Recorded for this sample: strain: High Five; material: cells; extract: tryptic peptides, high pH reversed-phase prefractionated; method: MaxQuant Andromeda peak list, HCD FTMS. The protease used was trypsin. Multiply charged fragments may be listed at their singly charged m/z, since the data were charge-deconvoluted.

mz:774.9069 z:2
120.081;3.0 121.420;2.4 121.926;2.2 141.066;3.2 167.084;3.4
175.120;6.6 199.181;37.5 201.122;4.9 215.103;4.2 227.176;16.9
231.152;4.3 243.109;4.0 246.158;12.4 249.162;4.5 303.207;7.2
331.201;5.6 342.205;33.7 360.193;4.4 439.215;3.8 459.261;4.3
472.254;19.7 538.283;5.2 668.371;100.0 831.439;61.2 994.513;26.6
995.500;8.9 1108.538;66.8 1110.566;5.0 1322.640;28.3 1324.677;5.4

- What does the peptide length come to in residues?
  Length: 13 residues.

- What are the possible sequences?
  IIDVNYYPVPEAR
P(correct): 0.99

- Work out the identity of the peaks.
  y_1 = 175.120, a_2 = 199.181, internal DV = 215.103, b_2 = 227.176, y_2 = 246.158, b_3 = 342.205, internal YPV = 360.193, y_4 = 472.254, b_5-NH3 = 538.283, y_6 = 668.371, y_7 = 831.439, y_8 = 994.513, y_9 = 1108.538, y_11 = 1322.640

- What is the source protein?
  Ribonucleoside-diphosphate reductase (LOC113497121, A0A7E5VVK6, Trichoplusia ni), residues 487 to 499.